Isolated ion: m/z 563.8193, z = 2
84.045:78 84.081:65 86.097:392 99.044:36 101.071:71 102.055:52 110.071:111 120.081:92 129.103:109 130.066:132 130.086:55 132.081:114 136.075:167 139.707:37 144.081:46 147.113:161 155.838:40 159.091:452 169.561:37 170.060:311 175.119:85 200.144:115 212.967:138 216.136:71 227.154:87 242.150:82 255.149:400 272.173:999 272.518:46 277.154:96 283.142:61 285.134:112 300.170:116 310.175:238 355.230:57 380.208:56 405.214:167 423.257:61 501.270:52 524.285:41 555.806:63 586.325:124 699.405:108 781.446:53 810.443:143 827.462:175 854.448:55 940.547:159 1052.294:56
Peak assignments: 84.045 is Q-NH3 immonium | 84.081 is K-NH3 immonium | 86.097 is L/I immonium | 101.071 is Q immonium | 129.103 is y1-H2O | 130.086 is y1-NH3 | 136.075 is Y immonium | 147.113 is y1 | 159.091 is W immonium | 242.150 is internal LQ | 272.173 is a2 | 277.154 is internal LY | 300.170 is b2 | 310.175 is y2 | 355.230 is internal LQL | 405.214 is internal QLY | 423.257 is y3 | 524.285 is b4-NH3 | 586.325 is y4 | 699.405 is y5 | 810.443 is y6-NH3 | 827.462 is y6 | 940.547 is y7
Candidate: WLQLYIYK, 0.99
Mods: none | Elemental formula: C58H83N11O12 | Mass error: +1.6 ppm | Organism: Bos taurus | Measured neutral mass: 1125.624 Da | Residues whose order the peaks leave open: none

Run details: The sample was obtained from Bos taurus. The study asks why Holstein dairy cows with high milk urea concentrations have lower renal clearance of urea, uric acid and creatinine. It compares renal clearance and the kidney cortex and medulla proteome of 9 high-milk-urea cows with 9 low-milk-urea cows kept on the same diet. Recorded for this sample: strain: German Holstein; material: kidney cortex and medulla; medium: total mixed ration, 15% crude protein. Digestion enzyme: trypsin. Acquired on Q Exactive HF.